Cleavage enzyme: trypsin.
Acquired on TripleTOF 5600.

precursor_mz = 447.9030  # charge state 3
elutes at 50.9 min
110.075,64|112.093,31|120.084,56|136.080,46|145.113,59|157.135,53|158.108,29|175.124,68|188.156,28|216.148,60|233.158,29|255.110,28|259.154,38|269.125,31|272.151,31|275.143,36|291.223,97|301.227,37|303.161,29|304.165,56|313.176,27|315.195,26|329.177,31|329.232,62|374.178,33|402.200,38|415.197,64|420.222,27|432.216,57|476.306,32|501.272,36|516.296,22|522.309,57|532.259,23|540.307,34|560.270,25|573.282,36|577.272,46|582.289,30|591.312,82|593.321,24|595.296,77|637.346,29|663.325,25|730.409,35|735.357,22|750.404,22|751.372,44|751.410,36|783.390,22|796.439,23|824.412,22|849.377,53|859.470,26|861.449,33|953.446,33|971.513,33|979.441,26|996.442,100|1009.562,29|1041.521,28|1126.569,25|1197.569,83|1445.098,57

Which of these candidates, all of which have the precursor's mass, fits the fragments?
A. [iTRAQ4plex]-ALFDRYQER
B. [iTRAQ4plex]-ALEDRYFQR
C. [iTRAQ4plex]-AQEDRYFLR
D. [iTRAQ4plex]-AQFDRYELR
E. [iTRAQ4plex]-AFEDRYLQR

The peptide is [iTRAQ4plex]-ALFDRYQER (A).

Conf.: almost certain
Labelled peaks:
120.084 imm F
188.156 a1
216.148 b1
304.165 y2
329.232 b2
415.197 y3-NH3
432.216 y3
476.306 b3
577.272 y4-H2O
595.296 y4
730.409 b5-NH3
751.372 y5
849.377 y6-NH3
996.442 y7-NH3
1126.569 y8